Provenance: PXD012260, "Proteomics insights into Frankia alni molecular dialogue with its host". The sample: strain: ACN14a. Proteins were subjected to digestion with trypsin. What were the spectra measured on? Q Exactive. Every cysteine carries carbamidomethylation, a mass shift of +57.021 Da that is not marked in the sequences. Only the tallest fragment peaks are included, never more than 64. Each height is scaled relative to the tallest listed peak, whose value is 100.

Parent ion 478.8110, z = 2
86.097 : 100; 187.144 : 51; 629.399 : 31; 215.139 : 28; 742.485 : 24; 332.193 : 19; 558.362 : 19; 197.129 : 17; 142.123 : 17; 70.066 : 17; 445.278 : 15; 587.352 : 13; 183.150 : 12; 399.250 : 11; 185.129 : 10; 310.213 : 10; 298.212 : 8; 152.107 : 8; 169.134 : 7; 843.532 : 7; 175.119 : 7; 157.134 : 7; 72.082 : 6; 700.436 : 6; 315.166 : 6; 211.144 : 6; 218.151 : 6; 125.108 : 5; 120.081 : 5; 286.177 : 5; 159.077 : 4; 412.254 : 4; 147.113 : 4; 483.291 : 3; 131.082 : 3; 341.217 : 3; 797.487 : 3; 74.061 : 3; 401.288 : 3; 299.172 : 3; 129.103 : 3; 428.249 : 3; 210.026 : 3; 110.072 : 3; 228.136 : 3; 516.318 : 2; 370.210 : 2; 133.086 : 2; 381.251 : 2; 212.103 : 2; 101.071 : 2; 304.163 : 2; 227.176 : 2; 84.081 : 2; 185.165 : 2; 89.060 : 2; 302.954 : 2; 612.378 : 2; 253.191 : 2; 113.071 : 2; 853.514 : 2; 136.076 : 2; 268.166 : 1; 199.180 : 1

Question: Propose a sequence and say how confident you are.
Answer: LTLALLNAK - 0.99

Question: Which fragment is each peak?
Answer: 74.061 is imm T, 84.081 is imm K-NH3, 86.097 is imm L/I, 129.103 is y1-H2O, 147.113 is y1, 157.134 is internal-LA-CO, 185.129 is internal-LA, 187.144 is a2, 197.129 is b2-H2O, 199.180 is internal-LL-CO, 215.139 is b2, 218.151 is y2, 227.176 is internal-LL, 228.136 is internal-LN, 268.166 is internal-TLA-H2O, 286.177 is internal-TLA, 298.212 is internal-LAL, 299.172 is internal-LNA, 310.213 is b3-H2O, 315.166 is y3-NH3, 332.193 is y3, 341.217 is internal-LLN, 381.251 is b4-H2O, 412.254 is internal-ALLN, 428.249 is y4-NH3, 445.278 is y4, 558.362 is y5, 612.378 is y6-NH3, 629.399 is y6, 742.485 is y7, 843.532 is y8

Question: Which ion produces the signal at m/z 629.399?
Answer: Peak at m/z 629.399, assigned y6: the last 6 residues (ALLNAK), charge 1+.